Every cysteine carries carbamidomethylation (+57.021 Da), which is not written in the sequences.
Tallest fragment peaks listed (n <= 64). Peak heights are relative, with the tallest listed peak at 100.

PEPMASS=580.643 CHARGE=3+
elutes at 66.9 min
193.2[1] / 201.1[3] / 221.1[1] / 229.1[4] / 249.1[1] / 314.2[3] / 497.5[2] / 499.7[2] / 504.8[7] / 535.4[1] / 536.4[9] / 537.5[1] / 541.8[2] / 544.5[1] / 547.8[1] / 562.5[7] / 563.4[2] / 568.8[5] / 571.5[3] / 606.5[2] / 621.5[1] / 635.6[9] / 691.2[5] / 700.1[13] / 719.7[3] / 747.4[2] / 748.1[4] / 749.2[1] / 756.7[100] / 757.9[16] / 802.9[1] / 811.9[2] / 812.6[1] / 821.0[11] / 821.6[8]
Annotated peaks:
| m/z | ion |
|---|---|
| 756.7 | y14^2 |
| 700.1 | y13^2 |
| 821.0 | y15^2 |
| 635.6 | y12^2 |
| 229.1 | b2 |
| 201.1 | a2 |
| 719.7 | y7 |
| 314.2 | a3 |
| 606.5 | y6 |
Leading candidate: VELENGHEILAHVSGK[Label:13C(6)15N(2)]
Estimated confidence: high
Lower-ranked matches: nothing close
Modifications: a heavy SILAC label on K16 | Intensity explained: 63% | Cleavages seen: 6 of 15 | Protein match: Translation initiation factor IF-1 (infA, A6QJ70) | Location: 24-39 | Protein's organism: Staphylococcus aureus | Precursor neutral mass: 1738.907 Da

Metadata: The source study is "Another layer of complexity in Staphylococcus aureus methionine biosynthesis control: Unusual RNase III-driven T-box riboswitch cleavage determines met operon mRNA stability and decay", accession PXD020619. The sample was prepared from Staphylococcus aureus subsp. aureus str. Newman. The protein sample was treated with trypsin for digestion. Spectra were acquired by CID fragmentation. Fragment masses are of low resolution, good to about 0.5 m/z.